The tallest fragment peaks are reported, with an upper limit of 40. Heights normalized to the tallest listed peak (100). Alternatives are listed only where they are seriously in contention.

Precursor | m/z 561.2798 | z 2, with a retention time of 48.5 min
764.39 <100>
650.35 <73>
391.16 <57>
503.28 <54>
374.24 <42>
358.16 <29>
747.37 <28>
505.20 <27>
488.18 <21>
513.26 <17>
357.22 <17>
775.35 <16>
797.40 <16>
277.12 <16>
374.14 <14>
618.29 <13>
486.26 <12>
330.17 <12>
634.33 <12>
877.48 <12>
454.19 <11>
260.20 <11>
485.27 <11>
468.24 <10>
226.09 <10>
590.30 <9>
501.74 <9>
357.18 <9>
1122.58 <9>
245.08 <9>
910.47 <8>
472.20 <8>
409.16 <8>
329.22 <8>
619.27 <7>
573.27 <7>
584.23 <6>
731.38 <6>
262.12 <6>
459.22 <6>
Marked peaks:
- 260.20: y2
- 374.24: y3
- 503.28: y4
- 650.35: y5
- 764.39: y6
- 877.48: y7
- 245.08: b2
- 358.16: b3
- 472.20: b4
- 619.27: b5
- 357.22: y3-NH3
- 485.27: y4-H2O
- 486.26: y4-NH3
- 747.37: y6-NH3
- 454.19: b4-H2O
- 330.17: a3
- 262.12: internal-NF
- 277.12: internal-FE
- 357.18: internal-ENL
- 391.16: internal-NFE
- 505.20: internal-NFEN
Possible sequences:
1. [Formyl]-TDLNFENLK	0.90
Mods: formylation on the N-terminus; Chemical formula: C49H76N12O18; Calculated mass: 1120.5401 Da; Precursor mass error: +4.4 ppm; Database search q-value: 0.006; Stretches of unproven order: T1-D2, L8-K9

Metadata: Recorded for this sample: extract: PBS wash with protease inhibitors. For digestion, trypsin was used. What were the spectra measured on? timsTOF Pro.